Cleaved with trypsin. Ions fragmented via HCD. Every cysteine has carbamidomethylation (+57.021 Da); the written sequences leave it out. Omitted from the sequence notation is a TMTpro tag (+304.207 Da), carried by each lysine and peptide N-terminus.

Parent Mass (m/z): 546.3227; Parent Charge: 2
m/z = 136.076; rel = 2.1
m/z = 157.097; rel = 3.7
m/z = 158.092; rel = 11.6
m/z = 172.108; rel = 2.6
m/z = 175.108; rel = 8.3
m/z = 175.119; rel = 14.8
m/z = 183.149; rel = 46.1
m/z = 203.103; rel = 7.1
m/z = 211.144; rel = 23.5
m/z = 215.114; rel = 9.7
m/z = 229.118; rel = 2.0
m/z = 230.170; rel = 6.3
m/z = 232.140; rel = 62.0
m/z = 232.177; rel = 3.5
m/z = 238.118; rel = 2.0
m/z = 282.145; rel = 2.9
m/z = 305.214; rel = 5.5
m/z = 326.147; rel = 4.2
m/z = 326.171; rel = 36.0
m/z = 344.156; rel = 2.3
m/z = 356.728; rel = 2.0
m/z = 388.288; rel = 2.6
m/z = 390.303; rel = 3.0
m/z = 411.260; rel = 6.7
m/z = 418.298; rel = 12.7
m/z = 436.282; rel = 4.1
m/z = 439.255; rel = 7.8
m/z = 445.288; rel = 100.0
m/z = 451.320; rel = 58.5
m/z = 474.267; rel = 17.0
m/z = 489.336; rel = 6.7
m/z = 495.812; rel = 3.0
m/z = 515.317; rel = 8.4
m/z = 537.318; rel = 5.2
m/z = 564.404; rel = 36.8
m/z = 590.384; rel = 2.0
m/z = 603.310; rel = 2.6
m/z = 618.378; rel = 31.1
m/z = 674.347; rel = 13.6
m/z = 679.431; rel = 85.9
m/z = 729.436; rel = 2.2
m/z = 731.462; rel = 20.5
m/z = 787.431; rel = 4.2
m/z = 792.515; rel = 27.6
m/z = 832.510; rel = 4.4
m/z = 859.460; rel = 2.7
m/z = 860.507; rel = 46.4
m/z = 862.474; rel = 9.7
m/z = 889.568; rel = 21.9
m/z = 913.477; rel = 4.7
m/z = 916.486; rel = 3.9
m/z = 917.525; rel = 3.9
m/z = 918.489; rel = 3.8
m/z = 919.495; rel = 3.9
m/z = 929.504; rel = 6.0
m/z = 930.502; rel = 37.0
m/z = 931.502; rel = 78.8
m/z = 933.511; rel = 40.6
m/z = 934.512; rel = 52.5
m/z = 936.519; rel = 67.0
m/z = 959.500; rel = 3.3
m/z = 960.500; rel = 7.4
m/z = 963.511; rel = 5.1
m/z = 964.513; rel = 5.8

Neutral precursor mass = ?
1090.631 Da, where the mass equals 2 times (m/z − 1.00728).

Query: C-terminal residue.
Residue: arginine (R).

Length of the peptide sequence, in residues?
Number of residues: 7.

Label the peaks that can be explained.
158.092 y1-NH3 | 175.119 y1 | 215.114 y2-NH3 | 232.140 y2 | 305.214 cleaved tag | 344.156 y3-NH3 | 390.303 a1 | 418.298 b1 | 474.267 y4 | 489.336 b2 | 537.318 precursor-H2O++ | 590.384 a3 | 603.310 y5 | 618.378 b3 | 674.347 y6 | 731.462 b4 | 832.510 a5 | 860.507 b5 | 917.525 b6

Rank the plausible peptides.
LAELEGR
Conf.: confident, 99%

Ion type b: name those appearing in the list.
b1, b2, b3, b4, b5 and b6.

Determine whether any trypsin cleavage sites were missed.
No.

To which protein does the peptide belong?
Coiled-coil domain-containing protein 85B (Ccdc85b, Q6PDY0), residues 120 to 126.

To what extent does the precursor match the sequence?
We calculate m/z 546.3226, so the error is +0.1 ppm.